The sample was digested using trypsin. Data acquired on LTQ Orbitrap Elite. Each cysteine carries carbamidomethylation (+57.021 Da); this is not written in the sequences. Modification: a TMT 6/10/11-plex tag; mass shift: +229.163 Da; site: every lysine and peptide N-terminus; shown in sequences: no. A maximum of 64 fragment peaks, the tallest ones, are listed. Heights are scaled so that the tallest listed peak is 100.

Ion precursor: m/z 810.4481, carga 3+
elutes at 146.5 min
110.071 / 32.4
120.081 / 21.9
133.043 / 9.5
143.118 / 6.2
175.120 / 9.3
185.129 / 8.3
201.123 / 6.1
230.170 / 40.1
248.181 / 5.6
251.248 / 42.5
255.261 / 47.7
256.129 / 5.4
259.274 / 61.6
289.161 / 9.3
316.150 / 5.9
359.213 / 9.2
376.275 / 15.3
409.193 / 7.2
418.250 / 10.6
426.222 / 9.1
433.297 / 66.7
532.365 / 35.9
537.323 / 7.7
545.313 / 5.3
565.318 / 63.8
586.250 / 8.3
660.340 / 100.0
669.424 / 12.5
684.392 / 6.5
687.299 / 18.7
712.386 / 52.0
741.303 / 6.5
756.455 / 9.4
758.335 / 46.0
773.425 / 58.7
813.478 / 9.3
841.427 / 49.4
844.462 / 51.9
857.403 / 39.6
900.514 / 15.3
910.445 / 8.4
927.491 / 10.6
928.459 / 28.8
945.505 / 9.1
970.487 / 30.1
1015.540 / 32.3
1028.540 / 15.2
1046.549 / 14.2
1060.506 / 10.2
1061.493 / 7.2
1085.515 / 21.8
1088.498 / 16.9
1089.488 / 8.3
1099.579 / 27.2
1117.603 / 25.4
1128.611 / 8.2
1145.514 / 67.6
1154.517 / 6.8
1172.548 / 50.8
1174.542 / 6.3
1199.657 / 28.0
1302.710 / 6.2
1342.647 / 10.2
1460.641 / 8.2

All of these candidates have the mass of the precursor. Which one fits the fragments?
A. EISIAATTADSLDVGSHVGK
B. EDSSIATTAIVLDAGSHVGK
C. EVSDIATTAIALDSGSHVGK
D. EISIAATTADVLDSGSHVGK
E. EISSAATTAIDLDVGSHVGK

C - EVSDIATTAIALDSGSHVGK. Per candidate, the matched b and y ions number 7 for A, 7 for B, 18 for C, 10 for D and 7 for E.

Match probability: 99%
Explained peaks: Imm-H at 110.071; cleaved tag at 230.170; SDI internal at 316.150; b1 at 359.213; y1 at 376.275; y2 at 433.297; y3 at 532.365; b3 at 545.313; b4 at 660.340; y4 at 669.424; y5 at 756.455; b5 at 773.425; y6 at 813.478; b6 at 844.462; y7 at 900.514; b7-H2O at 927.491; b7 at 945.505; y8 at 1015.540; b8-H2O at 1028.540; b8 at 1046.549; b9-H2O at 1099.579; b9 at 1117.603; y9 at 1128.611; y10 at 1199.657